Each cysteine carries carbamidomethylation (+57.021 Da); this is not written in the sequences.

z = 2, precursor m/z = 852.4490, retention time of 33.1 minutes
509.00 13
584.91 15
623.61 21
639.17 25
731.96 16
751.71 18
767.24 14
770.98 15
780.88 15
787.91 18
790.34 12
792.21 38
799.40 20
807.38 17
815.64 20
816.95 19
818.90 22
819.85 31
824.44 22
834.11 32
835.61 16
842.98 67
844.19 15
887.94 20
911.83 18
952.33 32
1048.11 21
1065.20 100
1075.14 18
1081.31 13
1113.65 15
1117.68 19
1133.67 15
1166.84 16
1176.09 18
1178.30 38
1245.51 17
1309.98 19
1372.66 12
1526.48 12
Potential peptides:
  VAQNLLLCSPTLCSK - 0.90
Bonds covered: 5 of 14; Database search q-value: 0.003; Source protein: Class II aldolase/adducin family protein (Amuc_1829, B2UN36); Protein positions: 69-83; Observed mass: 1702.883 Da; Order taken from the database: V1-A2, Q3-L5, S9-K15
Matched peaks:
- y7, 792.21
- y8, 952.33
- y9, 1065.20
- y10, 1178.30
- y13^2, 767.24
- b6, 639.17
- b5-NH3, 509.00
- precursor-H2O^2, 842.98

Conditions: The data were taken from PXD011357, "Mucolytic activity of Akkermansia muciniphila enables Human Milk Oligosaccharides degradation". Derived from Akkermansia muciniphila ATCC BAA-835. Enzyme used for proteolysis: trypsin. The spectra come from LTQ Orbitrap, and fragmentation was by CID. Fragment masses are of low resolution, good to about 0.5 m/z.